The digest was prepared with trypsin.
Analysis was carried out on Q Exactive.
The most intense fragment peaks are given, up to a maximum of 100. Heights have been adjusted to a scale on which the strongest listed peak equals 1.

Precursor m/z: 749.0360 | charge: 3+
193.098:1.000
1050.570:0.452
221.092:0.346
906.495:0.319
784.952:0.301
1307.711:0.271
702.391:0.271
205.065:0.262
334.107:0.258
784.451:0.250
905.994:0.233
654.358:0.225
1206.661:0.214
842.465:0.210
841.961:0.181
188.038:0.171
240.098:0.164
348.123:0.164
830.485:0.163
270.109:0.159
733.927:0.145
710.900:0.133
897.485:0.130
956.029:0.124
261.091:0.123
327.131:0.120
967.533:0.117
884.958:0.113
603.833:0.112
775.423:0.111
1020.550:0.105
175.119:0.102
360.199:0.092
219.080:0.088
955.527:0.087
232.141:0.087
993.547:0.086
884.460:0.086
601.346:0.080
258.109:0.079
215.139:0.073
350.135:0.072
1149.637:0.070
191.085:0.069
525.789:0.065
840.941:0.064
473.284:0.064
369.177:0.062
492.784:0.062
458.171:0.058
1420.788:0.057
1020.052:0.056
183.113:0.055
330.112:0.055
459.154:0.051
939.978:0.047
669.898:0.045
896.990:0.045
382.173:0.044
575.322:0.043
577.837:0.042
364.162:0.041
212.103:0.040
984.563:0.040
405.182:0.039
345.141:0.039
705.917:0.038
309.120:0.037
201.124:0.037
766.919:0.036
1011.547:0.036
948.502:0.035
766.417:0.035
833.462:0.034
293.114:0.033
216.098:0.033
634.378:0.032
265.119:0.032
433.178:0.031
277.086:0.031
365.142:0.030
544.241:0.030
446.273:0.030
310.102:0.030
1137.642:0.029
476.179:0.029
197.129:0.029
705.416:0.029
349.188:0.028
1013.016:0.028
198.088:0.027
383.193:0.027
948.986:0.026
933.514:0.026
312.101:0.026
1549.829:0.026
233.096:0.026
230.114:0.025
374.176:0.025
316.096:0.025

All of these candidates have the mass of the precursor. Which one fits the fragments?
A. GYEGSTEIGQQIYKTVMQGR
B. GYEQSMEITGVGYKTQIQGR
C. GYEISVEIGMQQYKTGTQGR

Chosen: B (GYEQSMEITGVGYKTQIQGR). Matched b and y ion counts: 7 for A, 25 for B and 7 for C.

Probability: 99%
Peak assignments:
175.119 y1+
191.085 int(SM-CO)
193.098 a2+
197.129 int(IT-H2O)
198.088 int(QS-H2O)
212.103 int(TQ-H2O)
215.139 int(IT)
216.098 int(QS)
219.080 int(SM)
221.092 b2+
230.114 int(TQ)
232.141 y2+
233.096 int(ME-CO)
240.098 int(EQ-H2O)
258.109 int(EQ)
261.091 int(ME)
265.119 int(YE-CO)
293.114 int(YE)
327.131 int(EQS-H2O)
330.112 int(SME-H2O)
345.141 int(EQS)
348.123 int(SME)
349.188 int(GYK)
350.135 b3+
360.199 y3+
374.176 int(MEI)
473.284 y4+
476.179 int(EQSM)
525.789 y9++
575.322 y10++
601.346 y5+
603.833 y11++
654.358 y12++
702.391 y6+
710.900 y13++
766.417 y14-H2O++
766.919 y14-H2O++ isotope
775.423 y14++
830.485 y7+
840.941 y15++
884.460 y16++
884.958 y16++ isotope
939.978 y17-NH3++
993.547 y8+
1013.016 y18++
1050.570 y9+
1149.637 y10+
1206.661 y11+
1307.711 y12+
1420.788 y13+
1549.829 y14+
Probably co-isolated: GM(+15.99)EVQDTGAAIAVPVGRETLGR [z=3] - b2+ 205.065, b3+ 334.107, b4+ 433.178, y4+ 446.273, y9+ 984.563